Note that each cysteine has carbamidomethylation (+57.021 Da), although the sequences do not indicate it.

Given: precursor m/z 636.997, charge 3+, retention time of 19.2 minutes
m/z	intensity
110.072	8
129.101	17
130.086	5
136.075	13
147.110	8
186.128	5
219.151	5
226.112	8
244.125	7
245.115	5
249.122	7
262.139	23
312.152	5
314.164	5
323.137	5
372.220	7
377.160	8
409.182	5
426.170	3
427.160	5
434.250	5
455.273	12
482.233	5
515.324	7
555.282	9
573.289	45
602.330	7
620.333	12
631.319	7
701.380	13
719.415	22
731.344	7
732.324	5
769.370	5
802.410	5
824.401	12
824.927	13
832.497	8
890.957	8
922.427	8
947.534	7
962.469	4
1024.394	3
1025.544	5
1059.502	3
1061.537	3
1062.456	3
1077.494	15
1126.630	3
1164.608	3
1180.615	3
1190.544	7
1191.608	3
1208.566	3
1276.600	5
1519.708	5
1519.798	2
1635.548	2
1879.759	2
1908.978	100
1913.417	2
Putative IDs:
- KGSVTFVIDCTKPVDDK (0.99)
Modifications: only the fixed ones | Calculated mass: 1907.9663 Da | Share of listed intensity explained: 60% | Bonds covered: 10 of 16 | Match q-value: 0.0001 | Stretches of unproven order: G2-V4, T5-F6, C10-T11, P13-V14, D16-K17
Peak annotations: y2 at 262.139 | y3 at 377.160 | y5 at 573.289 | y6 at 701.380 | y8 at 962.469 | y9 at 1077.494 | y13^2 at 769.370 | y16^2 at 890.957 | b4 at 372.220 | b6 at 620.333 | b7 at 719.415 | b8 at 832.497 | b9 at 947.534 | y1-H2O at 129.101 | y1-NH3 at 130.086 | y2-H2O at 244.125 | y2-NH3 at 245.115 | y5-H2O at 555.282 | b6-H2O at 602.330 | parent-NH3^3 at 631.319 | parent at 1908.978

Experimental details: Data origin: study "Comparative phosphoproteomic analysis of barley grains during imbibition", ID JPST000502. The sample: organism: Hordeum vulgare; strain: Golden Promise; material: embryo; extract: phosphopeptide enrichment (HAMMOC, titania). Proteolysis: trypsin. The instrument was TripleTOF 5600.